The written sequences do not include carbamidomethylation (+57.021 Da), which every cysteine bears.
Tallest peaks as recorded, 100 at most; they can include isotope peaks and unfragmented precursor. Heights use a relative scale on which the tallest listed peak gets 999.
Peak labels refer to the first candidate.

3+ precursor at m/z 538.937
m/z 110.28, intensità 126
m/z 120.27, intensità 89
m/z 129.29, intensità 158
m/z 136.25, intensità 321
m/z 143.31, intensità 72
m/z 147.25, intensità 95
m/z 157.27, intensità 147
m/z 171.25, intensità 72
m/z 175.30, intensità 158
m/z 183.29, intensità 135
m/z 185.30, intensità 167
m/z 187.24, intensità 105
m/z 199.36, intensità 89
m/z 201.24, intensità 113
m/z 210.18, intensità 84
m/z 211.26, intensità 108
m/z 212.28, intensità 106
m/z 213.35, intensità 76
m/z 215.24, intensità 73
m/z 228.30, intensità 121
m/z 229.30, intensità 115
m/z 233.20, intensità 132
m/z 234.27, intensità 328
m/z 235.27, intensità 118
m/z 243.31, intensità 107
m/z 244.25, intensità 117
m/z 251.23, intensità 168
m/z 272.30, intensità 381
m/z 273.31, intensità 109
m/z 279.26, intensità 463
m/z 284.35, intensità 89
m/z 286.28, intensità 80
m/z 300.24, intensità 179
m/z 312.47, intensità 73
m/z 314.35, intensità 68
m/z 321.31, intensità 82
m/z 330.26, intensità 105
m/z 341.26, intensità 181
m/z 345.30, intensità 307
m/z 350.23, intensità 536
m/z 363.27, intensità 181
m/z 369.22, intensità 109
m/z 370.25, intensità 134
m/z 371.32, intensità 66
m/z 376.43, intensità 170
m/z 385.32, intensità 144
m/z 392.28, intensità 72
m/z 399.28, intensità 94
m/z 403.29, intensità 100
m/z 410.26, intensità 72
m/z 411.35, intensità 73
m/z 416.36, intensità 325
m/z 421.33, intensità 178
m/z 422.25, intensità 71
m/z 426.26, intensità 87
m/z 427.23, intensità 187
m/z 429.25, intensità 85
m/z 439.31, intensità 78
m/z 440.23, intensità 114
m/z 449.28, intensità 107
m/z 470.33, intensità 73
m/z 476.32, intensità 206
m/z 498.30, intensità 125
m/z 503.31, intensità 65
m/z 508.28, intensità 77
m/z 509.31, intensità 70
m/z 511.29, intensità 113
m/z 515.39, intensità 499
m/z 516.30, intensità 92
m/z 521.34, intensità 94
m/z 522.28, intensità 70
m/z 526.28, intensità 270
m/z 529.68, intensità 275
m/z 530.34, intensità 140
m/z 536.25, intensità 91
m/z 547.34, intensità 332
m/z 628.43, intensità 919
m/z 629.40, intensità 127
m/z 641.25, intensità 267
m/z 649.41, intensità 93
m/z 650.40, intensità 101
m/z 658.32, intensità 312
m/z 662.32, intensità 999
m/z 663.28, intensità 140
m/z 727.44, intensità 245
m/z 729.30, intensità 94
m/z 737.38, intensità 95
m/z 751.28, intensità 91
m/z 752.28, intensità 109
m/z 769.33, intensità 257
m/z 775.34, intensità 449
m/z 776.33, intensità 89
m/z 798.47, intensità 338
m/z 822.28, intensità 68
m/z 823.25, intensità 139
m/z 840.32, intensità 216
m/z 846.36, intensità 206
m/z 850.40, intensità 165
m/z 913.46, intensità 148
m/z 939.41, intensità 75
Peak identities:
y1 147.25
y2 234.27
y3 363.27
y4 476.32
y5 547.34
y6 662.32
y7 775.34
y8 846.36
b4 370.25
b5 427.23
b6 526.28
b7 641.25
b8 769.33
b8++ 385.32
b9 840.32
b5-NH3 410.26
b6-H2O 508.28
b9-H2O 822.28
a6 498.30
y6 isotope 663.28
y7 isotope 776.33
Suggested sequence: SPNAGVDQALDALESK
Match confidence: almost certain
PTMs: none | Calculated monoisotopic mass: 1613.7897 Da | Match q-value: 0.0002 | Neutral mass: 1613.789 Da | Order not fixed by the main ion series: S1-A4

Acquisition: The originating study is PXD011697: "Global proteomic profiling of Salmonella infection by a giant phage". Species of origin: Salmonella phage SPN3US. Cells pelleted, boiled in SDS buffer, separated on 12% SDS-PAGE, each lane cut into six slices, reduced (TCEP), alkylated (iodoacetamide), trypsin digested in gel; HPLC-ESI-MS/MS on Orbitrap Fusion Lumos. Sample conditions: material: cells; medium: M9CA medium with glucose. Protease for the digest: trypsin. The mass spectrometer used for acquisition was Orbitrap Fusion Lumos. MS2 resolution: low (0.5 m/z tolerance).